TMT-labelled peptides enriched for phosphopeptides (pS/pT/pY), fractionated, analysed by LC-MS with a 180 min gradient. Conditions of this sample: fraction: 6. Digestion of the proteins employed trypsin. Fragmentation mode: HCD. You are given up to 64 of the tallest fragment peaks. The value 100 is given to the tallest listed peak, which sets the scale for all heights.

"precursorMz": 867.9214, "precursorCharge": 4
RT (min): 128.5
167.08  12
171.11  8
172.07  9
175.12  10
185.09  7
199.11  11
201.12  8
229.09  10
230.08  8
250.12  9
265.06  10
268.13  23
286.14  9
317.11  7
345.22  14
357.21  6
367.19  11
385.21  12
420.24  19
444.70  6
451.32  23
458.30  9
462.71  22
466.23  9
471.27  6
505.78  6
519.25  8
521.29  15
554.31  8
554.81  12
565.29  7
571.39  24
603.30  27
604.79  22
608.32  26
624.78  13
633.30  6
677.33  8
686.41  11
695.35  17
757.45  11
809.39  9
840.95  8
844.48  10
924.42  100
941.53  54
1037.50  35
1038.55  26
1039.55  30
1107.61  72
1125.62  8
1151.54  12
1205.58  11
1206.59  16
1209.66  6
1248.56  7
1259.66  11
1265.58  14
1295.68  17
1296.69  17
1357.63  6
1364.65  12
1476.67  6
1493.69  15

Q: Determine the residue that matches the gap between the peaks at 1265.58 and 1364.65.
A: With a residue mass of 99.07, valine (V) matches the gap of 99.07.

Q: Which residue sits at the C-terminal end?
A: R, arginine.

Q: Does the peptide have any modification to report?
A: Yes. Present: a TMTpro tag on the N-terminus and phosphorylation on S22.

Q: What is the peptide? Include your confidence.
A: [TMTpro]-DTSSNDINGGVEPTPSTVSTPS[Phospho]PSADLLGLR
Certainty: 99%

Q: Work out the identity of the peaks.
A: 175.12 is y1, 345.22 is y3, 458.30 is y4, 571.39 is y5, 686.41 is y6, 757.45 is y7, 844.48 is y8, 941.53 is y9, 471.27 is y9^2, 1205.58 is y11, 603.30 is y11^2, 420.24 is b1, 521.29 is b2, 608.32 is b3, 695.35 is b4, 809.39 is b5, 924.42 is b6, 1037.50 is b7, 1151.54 is b8, 1265.58 is b10, 1364.65 is b11, 1493.69 is b12, 505.78 is y10-H3PO4^2, 1107.61 is y11-H3PO4, 554.31 is y11-H3PO4^2, 1295.68 is y13-H3PO4, 677.33 is b4-H2O, 1248.56 is b10-NH3, 1476.67 is b12-NH3, 167.08 is internal PS-H2O, 171.11 is internal LG, 172.07 is internal NG, 185.09 is internal PS, 199.11 is internal PT, 201.12 is internal TV, 229.09 is internal NGG, 230.08 is internal ND, 265.06 is internal PS[Phospho], 268.13 is internal GVE-H2O, 286.14 is internal GVE, 317.11 is internal SND, 385.21 is internal PSTV, 1206.59 is y11 iso1, 1296.69 is y13-H3PO4 iso1

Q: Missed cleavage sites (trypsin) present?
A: None.

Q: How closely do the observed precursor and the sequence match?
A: A theoretical m/z of 867.9230 puts the error at -1.9 ppm.

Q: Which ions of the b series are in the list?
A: b1, b2, b3, b4, b5, b6, b7, b8, b10, b11 and b12.

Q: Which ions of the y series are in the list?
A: y1, y3, y4, y5, y6, y7, y8, y9 and y11.